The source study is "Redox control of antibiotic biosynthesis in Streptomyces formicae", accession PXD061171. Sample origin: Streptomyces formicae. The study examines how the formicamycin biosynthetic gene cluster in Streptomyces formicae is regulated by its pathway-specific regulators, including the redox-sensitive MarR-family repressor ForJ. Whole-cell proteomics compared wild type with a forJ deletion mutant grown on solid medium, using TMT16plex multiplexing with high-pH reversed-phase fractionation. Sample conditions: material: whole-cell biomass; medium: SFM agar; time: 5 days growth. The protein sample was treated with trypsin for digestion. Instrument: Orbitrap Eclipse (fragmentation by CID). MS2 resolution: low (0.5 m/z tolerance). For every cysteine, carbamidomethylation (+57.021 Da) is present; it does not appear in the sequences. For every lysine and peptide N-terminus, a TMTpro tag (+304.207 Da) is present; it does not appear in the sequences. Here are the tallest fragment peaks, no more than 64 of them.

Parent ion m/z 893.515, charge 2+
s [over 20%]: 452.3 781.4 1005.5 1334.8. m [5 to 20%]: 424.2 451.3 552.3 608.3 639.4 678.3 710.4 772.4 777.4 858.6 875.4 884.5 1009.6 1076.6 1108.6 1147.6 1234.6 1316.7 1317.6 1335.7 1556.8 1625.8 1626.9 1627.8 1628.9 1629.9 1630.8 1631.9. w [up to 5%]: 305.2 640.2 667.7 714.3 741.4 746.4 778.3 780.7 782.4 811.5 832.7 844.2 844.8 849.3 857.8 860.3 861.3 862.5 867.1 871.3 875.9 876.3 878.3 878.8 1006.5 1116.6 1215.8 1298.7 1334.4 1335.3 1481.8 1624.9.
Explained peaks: 424.2 -> a(1), 451.3 -> y(1), 452.3 -> b(1), 552.3 -> y(2), 639.4 -> y(3), 640.2 -> y(3) isotope, 678.3 -> b(3), 710.4 -> y(4), 777.4 -> b(4), 778.3 -> b(4) isotope, 781.4 -> y(5), 782.4 -> y(5) isotope, 884.5 -> p-H2O++, 1005.5 -> b(6), 1006.5 -> b(6) isotope, 1009.6 -> y(7), 1076.6 -> b(7), 1108.6 -> y(8), 1147.6 -> b(8), 1234.6 -> b(9), 1316.7 -> y(10)-H2O, 1334.8 -> y(10)
ID: FPEVLDAASTK 0.99
Mods: only the fixed ones; Chemical formula: C69[13C]14H134N14[15N]4O24; Intensity explained: 59%; Species: Streptomyces formicae